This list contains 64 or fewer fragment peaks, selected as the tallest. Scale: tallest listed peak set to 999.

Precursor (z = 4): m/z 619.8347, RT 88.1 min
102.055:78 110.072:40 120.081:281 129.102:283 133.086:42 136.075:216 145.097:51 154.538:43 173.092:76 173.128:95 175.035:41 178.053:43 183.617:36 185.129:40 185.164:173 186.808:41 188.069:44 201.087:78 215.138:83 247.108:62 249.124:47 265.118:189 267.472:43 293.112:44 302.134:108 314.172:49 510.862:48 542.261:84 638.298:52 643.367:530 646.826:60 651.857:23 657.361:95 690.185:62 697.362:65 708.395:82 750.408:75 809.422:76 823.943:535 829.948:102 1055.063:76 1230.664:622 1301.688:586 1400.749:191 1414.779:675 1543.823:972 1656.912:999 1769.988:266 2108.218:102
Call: EYLTAEILELAGNAARDNKKTR, probability 0.90
Mass error: +0.6 ppm | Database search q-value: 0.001 | Observed mass: 2475.310 Da
Identified fragments: 1656.912: y15, 1543.823: y14, 1414.779: y13, 1230.664: y11, 1301.688: y12, 1769.988: y16, 136.075: imm(Y), 265.118: a2, 302.134: internal TAE, 657.361: y18^3, 215.138: internal LT, 201.087: internal AE, 102.055: a1, 173.092: internal TA, 145.097: internal TA-28, 314.172: internal AEI, 293.112: b2, 185.129: internal LA

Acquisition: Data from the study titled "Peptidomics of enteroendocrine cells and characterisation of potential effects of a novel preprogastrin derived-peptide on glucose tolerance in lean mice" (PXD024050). Sample from Mus musculus. Take into account that no protease digestion was applied to these peptides. Source instrument: Q Exactive.